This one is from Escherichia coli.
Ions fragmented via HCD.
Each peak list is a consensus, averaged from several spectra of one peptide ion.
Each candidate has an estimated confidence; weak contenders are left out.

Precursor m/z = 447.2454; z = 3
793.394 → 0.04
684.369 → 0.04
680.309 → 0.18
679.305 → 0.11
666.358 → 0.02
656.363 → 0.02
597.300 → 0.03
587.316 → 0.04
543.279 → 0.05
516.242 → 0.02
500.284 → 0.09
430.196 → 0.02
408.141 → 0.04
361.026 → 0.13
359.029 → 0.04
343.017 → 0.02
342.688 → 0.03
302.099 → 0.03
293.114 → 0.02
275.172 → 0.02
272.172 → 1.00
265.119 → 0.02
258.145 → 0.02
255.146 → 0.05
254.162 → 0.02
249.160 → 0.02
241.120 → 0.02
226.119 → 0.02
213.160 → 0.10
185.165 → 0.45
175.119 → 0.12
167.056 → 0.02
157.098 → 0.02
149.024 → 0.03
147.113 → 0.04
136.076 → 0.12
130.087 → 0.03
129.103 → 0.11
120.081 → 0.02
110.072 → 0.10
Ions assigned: y1-18 129.10, y1-17 130.09, y1 147.11, y2-17 258.15, y2 275.17, y6^2+ 342.69, y4 500.28, b5 543.28, y5 587.32, b6 656.36, y6-18 666.36, y6 684.37
Rank 1: IKDADLPSPQQK - 90%
Chemical formula: C58H98N16O20; From protein: Oxygen-independent coproporphyrinogen III oxidase (hemN, P32131); Residues: 255-266; Taxon: Escherichia coli; Residues the ladder does not order: I1-D5, P9-Q10